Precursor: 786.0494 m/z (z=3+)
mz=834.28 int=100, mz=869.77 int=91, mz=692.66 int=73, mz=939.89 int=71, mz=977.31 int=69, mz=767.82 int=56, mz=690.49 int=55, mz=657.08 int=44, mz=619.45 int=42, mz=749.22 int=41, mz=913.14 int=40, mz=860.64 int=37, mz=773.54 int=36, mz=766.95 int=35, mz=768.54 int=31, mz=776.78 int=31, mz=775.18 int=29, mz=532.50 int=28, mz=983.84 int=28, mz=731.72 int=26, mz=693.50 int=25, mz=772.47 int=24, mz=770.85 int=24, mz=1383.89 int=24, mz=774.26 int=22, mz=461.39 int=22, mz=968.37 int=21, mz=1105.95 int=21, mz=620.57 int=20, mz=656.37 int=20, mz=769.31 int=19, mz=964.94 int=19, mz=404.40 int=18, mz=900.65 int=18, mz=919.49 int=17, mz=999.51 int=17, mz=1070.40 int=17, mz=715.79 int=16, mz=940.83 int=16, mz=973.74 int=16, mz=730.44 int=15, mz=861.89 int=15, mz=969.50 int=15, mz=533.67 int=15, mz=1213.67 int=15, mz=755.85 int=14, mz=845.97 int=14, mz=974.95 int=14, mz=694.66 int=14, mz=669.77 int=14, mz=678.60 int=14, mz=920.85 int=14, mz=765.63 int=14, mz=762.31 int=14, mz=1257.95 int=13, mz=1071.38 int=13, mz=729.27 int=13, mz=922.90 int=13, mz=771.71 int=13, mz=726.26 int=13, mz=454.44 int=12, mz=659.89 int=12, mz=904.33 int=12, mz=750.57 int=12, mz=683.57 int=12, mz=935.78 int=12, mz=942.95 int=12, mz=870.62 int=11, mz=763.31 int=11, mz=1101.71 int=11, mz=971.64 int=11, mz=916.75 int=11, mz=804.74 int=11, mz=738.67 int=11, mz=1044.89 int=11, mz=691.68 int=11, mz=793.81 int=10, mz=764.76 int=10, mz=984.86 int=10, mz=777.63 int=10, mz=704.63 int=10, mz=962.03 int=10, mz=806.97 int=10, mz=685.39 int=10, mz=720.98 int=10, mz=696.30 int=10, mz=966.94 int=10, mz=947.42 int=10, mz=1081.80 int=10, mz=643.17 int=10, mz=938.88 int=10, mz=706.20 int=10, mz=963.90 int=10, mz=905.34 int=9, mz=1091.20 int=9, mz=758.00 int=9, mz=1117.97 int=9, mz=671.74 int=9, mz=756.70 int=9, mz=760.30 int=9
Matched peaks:
| m/z | ion |
|---|---|
| 834.28 | b16++ |
| 869.77 | b17++ |
| 692.66 | b13++ |
| 939.89 | b19-H2O++ |
| 977.31 | b20++ |
| 690.49 | y7 |
| 657.08 | b12++ |
| 619.45 | y6 |
| 749.22 | b14++ |
| 913.14 | b18++ |
| 860.64 | y9 |
| 532.50 | y5 |
| 461.39 | y4 |
| 620.57 | y6 isotope |
| 404.40 | y3 |
| 1070.40 | b21++ |
| 973.74 | y10 |
| 1213.67 | b11 |
| 1257.95 | y13 |
| 691.68 | y7 isotope |
Proposed sequence: EFGSVFMDDANVALAVASAGWAK
Conf.: 99%
Close rivals: nothing close
Modifications: none | Formula: C106H158N26O33S | Calculated monoisotopic mass: 2355.1205 Da | Mass error: +2.5 ppm | Intensity explained: 40% | Cleavages seen: 11 of 22 | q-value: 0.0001 | Neutral mass: 2355.126 Da | Stretches of unproven order: E1-A10, A15-V16, A22-K23

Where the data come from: Taxon: Selaginella moellendorffii. Recorded for this sample: run type: fraction series; material: green tissue; extract: native protein extract, size exclusion chromatography; fraction: SEC fraction 20. Proteolysis: trypsin. Analysis was carried out on Orbitrap Fusion Lumos. MS2 resolution: low (0.5 m/z tolerance).